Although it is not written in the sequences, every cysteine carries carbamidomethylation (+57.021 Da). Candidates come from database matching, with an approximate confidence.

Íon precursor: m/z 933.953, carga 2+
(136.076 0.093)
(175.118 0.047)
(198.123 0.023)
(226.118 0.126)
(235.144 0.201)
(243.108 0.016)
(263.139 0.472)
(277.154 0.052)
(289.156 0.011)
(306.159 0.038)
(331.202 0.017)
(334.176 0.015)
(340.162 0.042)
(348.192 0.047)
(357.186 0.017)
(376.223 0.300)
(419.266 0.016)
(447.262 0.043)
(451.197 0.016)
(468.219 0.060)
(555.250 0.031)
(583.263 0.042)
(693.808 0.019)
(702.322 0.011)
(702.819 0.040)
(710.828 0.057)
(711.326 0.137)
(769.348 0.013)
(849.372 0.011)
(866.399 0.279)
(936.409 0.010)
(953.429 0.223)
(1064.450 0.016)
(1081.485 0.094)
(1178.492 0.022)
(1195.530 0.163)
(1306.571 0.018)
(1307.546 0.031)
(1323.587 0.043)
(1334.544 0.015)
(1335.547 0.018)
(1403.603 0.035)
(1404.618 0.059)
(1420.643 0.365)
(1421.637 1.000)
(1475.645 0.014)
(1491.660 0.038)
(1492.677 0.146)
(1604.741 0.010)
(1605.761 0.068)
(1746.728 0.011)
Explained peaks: y1 = 175.118, y2 = 306.159, y4 = 583.263, y5 = 769.348, y6 = 866.399, y7 = 953.429, y8 = 1081.485, y9 = 1195.530, y10 = 1323.587, y11 = 1420.643, y11^2+ = 710.828, y12 = 1491.660, y13 = 1604.741, b2 = 263.139, b3 = 376.223, b4 = 447.262, y6-17 = 849.372, y7-17 = 936.409, y7-18^2+ = 468.219, y8-17 = 1064.450, y9-17 = 1178.492, y10-17 = 1306.571, y11-17 = 1403.603, a2 = 235.144, a4 = 419.266, int. PQ-28 = 198.123, int. PQ = 226.118, int. QN = 243.108, int. YL = 277.154, int. PQN = 340.162, int. YLA = 348.192, int. PQNQS = 555.250, Imm-Y = 136.076, y11-17 13C = 1404.618
Top candidate: VYLAPQNQSPWNYMR
Posterior probability: 99%
Other possibilities: nothing close
Modifications: none
Formula: C85H123N23O23S
Monoisotopic mass: 1865.8883 Da
Cleavages seen: 12 of 14
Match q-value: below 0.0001
Precursor neutral mass: 1865.891 Da
Residues whose order the peaks leave open: V1-Y2, N12-Y13

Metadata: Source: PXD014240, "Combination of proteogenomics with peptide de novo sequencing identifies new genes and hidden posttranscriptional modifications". The material is from Sordaria macrospora. Enzyme used for proteolysis: trypsin.